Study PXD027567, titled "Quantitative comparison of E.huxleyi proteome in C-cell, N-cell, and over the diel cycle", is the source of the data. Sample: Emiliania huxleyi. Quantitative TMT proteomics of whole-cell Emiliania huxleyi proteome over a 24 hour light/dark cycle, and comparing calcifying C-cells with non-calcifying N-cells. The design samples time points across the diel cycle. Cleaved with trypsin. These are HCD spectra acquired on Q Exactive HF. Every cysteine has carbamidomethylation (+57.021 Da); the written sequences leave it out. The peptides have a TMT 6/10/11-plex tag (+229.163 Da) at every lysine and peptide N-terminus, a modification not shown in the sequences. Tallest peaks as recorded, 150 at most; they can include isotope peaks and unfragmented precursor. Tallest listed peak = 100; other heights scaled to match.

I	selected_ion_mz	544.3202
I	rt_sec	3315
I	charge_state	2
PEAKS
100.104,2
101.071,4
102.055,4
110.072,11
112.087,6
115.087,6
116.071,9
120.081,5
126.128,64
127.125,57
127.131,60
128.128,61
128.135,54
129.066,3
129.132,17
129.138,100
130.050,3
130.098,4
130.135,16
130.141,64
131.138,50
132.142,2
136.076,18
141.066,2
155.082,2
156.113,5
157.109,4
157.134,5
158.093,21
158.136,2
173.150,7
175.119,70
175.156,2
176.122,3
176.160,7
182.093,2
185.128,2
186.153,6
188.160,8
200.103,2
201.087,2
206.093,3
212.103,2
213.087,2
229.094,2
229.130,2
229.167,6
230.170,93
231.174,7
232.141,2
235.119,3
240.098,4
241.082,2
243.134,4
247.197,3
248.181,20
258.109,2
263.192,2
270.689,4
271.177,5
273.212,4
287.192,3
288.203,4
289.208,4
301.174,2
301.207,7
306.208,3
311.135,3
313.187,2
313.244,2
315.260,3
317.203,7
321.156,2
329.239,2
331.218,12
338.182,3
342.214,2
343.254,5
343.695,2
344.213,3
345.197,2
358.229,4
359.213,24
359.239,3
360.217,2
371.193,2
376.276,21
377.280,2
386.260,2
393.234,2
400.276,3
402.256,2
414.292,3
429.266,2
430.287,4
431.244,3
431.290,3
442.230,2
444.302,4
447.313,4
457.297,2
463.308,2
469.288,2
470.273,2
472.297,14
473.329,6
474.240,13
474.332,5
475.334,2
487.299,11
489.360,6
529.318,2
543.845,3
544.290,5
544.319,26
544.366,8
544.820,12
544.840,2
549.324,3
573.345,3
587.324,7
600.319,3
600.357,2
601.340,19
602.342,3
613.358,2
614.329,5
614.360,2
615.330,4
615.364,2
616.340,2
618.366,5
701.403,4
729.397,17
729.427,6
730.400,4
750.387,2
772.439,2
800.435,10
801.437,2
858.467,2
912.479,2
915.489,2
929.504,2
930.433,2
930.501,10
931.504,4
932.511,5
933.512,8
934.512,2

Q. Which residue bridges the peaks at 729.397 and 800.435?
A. Gap: 71.038 | Match: alanine (A) | Residue mass: 71.037

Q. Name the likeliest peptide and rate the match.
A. ELEQAIR (prob. 95%)

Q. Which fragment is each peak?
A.
reporter ion 129.138
intact tag 230.170
y1 175.119
reporter ion 130.141
reporter ion 126.128
reporter ion 128.128
reporter ion 127.131
reporter ion 127.125
reporter ion 128.135
reporter ion 131.138
precursor 2+ 544.319
b1 359.213
y1-NH3 158.093
b3 601.340
b4 729.397
reporter ion 129.132
reporter ion 130.135
b2 472.297
a1 331.218
precursor 2+ isotope 544.820
y4 487.299
b5 800.435
intact tag isotope 231.174
immonium R-NH3 112.087
y6 729.427
y2-NH3 271.177
immonium Q 101.071
y1-H2O 157.109
y2 288.203
b4 isotope 730.400
a2 444.302
immonium E 102.055
a4 701.403
y3 359.239
b3 isotope 602.342
a3 573.345
y1 isotope 176.122
LEQ internal 371.193
b5 isotope 801.437
y3-NH3 342.214
a5 772.439
reporter ion isotope 132.142
y4-NH3 470.273
b1 isotope 360.217
LEQA internal 442.230
y4-H2O 469.288
QAI internal 313.187